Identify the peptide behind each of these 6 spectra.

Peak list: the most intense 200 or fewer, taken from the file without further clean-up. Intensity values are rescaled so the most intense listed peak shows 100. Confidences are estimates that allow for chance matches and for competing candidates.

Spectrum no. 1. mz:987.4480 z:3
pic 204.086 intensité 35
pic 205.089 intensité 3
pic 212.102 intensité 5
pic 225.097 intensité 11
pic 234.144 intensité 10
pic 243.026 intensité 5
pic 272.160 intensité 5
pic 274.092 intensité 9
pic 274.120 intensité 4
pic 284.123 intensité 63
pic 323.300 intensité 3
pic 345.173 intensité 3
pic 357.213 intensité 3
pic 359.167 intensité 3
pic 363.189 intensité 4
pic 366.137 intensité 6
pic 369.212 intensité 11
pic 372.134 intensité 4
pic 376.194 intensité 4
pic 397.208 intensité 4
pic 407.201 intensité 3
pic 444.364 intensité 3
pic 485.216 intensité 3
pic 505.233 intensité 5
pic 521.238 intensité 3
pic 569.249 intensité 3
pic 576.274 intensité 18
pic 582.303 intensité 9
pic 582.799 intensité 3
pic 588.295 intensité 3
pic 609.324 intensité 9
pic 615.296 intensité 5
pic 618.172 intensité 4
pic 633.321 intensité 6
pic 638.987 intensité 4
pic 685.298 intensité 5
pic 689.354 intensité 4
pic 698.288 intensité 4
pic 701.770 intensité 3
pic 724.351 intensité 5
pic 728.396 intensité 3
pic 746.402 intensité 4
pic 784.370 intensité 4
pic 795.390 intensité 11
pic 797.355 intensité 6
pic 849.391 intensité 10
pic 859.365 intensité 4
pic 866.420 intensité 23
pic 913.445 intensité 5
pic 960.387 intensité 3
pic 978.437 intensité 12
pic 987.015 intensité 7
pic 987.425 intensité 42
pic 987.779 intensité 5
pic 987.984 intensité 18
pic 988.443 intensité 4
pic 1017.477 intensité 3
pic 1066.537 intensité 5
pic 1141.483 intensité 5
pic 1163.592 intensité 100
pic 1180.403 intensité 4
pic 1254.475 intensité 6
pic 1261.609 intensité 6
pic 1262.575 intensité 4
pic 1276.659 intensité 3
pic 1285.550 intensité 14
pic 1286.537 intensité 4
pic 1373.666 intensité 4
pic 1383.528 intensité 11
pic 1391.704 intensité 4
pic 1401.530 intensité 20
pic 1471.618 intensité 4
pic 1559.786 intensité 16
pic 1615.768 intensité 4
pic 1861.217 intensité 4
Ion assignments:
274.12 b3-H2O
359.17 y3-NH3
376.19 y3
505.23 y4
576.27 y5
633.32 b6
689.35 y6
728.40 b7-H2O
746.40 b7
849.39 y7
978.44 y8
1141.48 y9
1285.55 y11
1471.62 y13
Leading candidate: FSGVLEIPNFQQEDAGSYEC[Carbamidomethyl]IAENSR, probability 0.90
PTMs: carbamidomethylation on C20 | Chemical formula: C127H190N34O46S | Share of listed intensity explained: 14% | From protein: Contactin-3 (CNTN3, Q9P232) | Protein's organism: Homo sapiens | Neutral mass: 2959.322 Da

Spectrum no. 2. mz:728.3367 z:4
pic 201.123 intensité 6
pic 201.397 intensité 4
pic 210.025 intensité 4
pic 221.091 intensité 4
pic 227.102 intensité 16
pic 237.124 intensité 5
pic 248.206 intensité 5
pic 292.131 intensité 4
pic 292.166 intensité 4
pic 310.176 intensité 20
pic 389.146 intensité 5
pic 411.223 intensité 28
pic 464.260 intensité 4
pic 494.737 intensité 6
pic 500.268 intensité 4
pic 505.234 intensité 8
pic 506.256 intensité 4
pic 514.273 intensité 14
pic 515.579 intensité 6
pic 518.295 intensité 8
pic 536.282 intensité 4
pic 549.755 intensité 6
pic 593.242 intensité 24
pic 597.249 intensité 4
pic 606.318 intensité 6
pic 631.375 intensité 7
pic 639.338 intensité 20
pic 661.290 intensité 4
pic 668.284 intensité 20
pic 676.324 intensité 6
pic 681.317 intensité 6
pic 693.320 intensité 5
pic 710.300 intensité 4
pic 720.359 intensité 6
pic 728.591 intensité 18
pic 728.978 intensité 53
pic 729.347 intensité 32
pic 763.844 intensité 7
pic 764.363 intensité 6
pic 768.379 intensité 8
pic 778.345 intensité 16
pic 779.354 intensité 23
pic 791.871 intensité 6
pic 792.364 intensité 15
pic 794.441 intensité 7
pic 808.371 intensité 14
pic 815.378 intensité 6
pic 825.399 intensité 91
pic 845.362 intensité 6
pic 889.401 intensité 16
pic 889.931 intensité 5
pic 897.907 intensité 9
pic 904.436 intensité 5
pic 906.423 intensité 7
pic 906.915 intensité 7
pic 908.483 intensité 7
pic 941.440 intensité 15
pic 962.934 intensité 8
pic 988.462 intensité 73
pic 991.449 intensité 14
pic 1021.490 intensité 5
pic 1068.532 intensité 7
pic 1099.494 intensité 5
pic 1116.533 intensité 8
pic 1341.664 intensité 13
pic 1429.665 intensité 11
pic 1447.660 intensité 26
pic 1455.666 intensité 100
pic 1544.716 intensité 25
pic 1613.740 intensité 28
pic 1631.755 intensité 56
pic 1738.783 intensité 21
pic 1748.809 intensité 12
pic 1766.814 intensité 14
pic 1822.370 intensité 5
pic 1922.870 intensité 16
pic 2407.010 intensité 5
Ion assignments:
201.12 int(IS)
221.09 int(YG)
227.10 int(PE)
292.13 int(YQ)
292.17 y2-H2O
310.18 y2
411.22 y3
494.74 y8^2
506.26 b5-H2O
515.58 b15^3
549.76 y9-H2O^2
606.32 b12^2
639.34 y5
763.84 b15-H2O^2
768.38 y6
808.37 y7-NH3
825.40 y7
897.91 b17^2
904.44 b9
988.46 y8
1099.49 y9-NH3
1116.53 y9
1429.67 b14
1455.67 parent^2
1544.72 b15
1613.74 b16-H2O
1631.76 b16
1922.87 b18
Leading candidate: SPPEISHGVVAHMSDSYQYGEEVTYK, probability 0.90
PTMs: none | Chemical formula: C128H188N32O44S | Share of listed intensity explained: 53% | From protein: Complement factor H (CFH, P08603) | Protein's organism: Homo sapiens | Neutral mass: 2909.318 Da

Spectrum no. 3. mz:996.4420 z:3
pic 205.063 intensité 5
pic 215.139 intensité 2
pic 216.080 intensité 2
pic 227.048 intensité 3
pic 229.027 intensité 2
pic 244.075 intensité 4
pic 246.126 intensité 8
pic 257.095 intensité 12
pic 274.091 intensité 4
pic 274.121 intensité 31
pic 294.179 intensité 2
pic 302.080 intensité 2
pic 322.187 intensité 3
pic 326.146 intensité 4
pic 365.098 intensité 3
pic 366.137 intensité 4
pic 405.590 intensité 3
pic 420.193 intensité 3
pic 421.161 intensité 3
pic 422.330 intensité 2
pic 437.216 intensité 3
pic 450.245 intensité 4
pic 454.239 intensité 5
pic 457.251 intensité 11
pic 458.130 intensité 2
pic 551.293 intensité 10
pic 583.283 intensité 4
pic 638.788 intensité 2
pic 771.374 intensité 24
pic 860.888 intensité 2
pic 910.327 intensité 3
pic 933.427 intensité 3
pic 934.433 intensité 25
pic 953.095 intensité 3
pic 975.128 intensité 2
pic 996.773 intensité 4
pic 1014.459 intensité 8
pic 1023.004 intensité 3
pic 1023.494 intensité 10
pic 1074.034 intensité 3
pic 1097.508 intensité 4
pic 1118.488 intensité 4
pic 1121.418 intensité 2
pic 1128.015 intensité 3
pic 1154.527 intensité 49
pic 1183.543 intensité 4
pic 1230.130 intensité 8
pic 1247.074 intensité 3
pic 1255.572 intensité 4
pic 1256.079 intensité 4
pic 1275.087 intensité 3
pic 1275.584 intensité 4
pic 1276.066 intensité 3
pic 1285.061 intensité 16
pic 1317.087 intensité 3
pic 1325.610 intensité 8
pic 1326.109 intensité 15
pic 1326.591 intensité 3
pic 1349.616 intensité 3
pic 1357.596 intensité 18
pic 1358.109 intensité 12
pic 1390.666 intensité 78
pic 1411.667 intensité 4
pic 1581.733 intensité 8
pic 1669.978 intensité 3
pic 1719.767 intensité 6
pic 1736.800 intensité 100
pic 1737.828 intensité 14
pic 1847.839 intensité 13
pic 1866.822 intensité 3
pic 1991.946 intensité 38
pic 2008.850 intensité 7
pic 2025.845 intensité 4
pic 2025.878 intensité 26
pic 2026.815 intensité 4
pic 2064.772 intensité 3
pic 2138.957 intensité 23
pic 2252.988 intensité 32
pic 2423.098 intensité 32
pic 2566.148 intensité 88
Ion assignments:
205.06 int(M[Oxidation]G)
246.13 a2
274.12 b2
322.19 y2
326.15 int(PNN)
421.16 b3
450.25 y4
454.24 int(PNNK)
551.29 y5
583.28 int(PNNKE)
771.37 y7
933.43 y16^2
934.43 y8
1097.51 y9
1118.49 y19-NH3^2
1154.53 y10
1183.54 y20^2
1247.07 y22-NH3^2
1255.57 y22^2
1256.08 y22^2 M+1
1275.09 y23-H2O^2
1275.58 y23-H2O^2 M+1
1325.61 y24-CH4SO^2
1326.11 y24-CH4SO^2 M+1
1357.60 y24^2
1358.11 y24^2 M+1
1411.67 y12
1719.77 y15-NH3
1736.80 y15
1847.84 y16-H2O
2008.85 y17-NH3
2025.88 y17
2138.96 y18
2252.99 y19
2423.10 y21
Leading candidate: LC[Carbamidomethyl]M[Oxidation]GSGLNLC[Carbamidomethyl]EPNNKEGYYGYTGAFR, probability 0.99
PTMs: carbamidomethylation on C2, oxidation on M3 and carbamidomethylation on C10 | Chemical formula: C128H191N35O42S3 | Share of listed intensity explained: 57% | From protein: Serotransferrin (TF, P02787) | Protein's organism: Homo sapiens | Neutral mass: 2986.304 Da

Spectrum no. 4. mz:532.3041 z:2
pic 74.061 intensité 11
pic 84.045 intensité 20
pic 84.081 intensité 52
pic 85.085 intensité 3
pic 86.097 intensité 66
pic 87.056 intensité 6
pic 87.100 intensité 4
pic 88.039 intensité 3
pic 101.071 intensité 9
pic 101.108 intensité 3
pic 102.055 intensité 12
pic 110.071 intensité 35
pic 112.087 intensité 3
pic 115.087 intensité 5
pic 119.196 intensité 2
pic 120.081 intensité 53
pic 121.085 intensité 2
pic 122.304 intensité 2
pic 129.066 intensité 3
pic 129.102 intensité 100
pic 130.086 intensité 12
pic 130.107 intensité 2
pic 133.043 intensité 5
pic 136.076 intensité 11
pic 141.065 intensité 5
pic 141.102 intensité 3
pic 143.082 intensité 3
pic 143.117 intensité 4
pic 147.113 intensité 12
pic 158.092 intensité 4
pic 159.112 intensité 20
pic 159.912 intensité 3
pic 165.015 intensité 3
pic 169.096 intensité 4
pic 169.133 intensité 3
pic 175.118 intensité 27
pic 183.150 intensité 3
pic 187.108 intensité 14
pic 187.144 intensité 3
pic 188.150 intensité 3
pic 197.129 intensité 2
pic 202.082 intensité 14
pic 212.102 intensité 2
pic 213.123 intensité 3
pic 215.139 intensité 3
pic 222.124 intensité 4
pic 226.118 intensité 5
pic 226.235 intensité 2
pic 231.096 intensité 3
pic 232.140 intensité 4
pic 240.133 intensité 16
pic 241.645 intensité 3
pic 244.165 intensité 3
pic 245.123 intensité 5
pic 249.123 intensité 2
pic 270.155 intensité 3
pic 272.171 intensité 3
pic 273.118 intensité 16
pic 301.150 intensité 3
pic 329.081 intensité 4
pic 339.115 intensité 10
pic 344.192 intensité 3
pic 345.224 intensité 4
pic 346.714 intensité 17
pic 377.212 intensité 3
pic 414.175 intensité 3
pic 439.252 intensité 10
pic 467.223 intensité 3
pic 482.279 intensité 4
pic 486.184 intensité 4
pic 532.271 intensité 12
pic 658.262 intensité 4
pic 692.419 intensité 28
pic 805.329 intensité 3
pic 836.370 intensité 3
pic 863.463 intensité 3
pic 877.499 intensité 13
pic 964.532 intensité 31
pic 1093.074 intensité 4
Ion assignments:
86.10 immonium L/I
87.10 immonium L/I M+1
110.07 immonium H
112.09 immonium R-NH3
158.09 y1-NH3
159.11 a2
169.10 b2-H2O
175.12 y1
187.11 b2
202.08 int(SGG)
226.12 b3-H2O
232.14 y2
273.12 int(SGGA)
301.15 b4
345.22 y3
346.71 y6^2
439.25 y9^2
482.28 y4
692.42 y6
877.50 y9
964.53 y10
Leading candidate: VSGGAPLHLGR, probability 0.99
PTMs: none | Chemical formula: C46H78N16O13 | Share of listed intensity explained: 41% | From protein: G-protein coupled receptor 37-like 1 (GPR37L1, O60883) | Protein's organism: Homo sapiens | Neutral mass: 1062.594 Da

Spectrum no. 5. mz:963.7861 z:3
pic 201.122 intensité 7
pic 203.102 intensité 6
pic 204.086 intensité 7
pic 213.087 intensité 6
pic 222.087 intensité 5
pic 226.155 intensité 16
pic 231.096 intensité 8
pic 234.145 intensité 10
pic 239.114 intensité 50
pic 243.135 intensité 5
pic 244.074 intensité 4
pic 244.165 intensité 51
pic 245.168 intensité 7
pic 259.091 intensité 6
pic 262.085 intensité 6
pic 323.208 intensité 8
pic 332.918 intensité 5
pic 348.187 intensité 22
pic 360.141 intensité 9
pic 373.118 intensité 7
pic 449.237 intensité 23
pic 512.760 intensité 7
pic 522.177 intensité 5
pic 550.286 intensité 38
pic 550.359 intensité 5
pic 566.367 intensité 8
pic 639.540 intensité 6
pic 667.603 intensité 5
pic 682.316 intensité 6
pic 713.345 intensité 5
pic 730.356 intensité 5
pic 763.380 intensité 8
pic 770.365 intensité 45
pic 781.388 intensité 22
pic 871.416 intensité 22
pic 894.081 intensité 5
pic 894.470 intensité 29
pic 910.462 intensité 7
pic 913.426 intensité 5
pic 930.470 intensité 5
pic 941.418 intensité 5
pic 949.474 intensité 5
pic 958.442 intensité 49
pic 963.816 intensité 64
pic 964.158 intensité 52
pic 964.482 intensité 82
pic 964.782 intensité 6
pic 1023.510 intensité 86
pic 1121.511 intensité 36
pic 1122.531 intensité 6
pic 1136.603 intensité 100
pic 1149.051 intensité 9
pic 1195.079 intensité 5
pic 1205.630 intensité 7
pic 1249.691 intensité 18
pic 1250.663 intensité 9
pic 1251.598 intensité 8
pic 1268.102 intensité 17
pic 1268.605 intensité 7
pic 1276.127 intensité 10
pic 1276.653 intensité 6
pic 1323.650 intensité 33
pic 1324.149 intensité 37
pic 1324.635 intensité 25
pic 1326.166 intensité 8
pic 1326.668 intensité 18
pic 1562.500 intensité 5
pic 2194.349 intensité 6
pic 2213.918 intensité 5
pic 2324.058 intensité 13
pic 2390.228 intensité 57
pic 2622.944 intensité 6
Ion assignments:
201.12 a2
203.10 int(TT)
213.09 int(TE-H2O)
231.10 int(TE)
234.15 y2
239.11 int(HT)
243.14 int(LE)
244.07 int(C[Carbamidomethyl]T-H2O)
259.09 int(EE)
262.09 int(C[Carbamidomethyl]T)
348.19 y3
360.14 int(TEE)
449.24 y4
550.29 y5
682.32 b6
713.35 y6
763.38 b7-H2O
770.37 y7
781.39 b7
871.42 y8
894.47 b8
941.42 y9-NH3
958.44 y9
1023.51 b9
1121.51 y10
1136.60 b10
1249.69 b11
Leading candidate: DLSQHTVLEIIC[Carbamidomethyl]TEEYSTGYTTNSK, probability 0.99
PTMs: carbamidomethylation on C12 | Chemical formula: C123H193N31O47S | Share of listed intensity explained: 48% | From protein: Netrin-G1 (NTNG1, Q9Y2I2) | Protein's organism: Homo sapiens | Neutral mass: 2888.336 Da

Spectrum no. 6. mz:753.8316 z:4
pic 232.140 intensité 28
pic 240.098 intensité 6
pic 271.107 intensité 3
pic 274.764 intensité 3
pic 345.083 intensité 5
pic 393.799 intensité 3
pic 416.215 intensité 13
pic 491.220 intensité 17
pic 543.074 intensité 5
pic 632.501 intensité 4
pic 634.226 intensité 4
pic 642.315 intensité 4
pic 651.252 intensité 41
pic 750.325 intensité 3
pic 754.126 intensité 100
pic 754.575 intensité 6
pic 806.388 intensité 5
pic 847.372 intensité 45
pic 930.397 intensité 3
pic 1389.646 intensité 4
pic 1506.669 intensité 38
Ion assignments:
232.14 y2
416.22 b4
491.22 y5
634.23 y6-NH3
642.32 b6
651.25 y6
750.33 y7
847.37 y8
930.40 b8
Leading candidate: KTGEPEC[Carbamidomethyl]QC[Carbamidomethyl]LEAC[Carbamidomethyl]RPSYVPVC[Carbamidomethyl]GSDGR, probability 0.90
PTMs: carbamidomethylation on C7, carbamidomethylation on C9, carbamidomethylation on C13 and carbamidomethylation on C21 | Chemical formula: C121H194N38O44S4 | Share of listed intensity explained: 47% | From protein: Follistatin-related protein 4 (FSTL4, Q6MZW2) | Protein's organism: Homo sapiens | Neutral mass: 3011.297 Da

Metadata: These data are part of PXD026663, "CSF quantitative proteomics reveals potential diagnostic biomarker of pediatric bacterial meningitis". Organism(s): Homo sapiens. Label-free proteomics of cerebrospinal fluid from children with bacterial meningitis, viral meningitis and non-infected hospital controls. The aim is to find proteins that distinguish bacterial meningitis from the other groups as diagnostic biomarkers. Proteolysis was carried out with trypsin. MS used: Q Exactive. Fragment m/z values are singly charged equivalents where a charge could be assigned, and as recorded otherwise.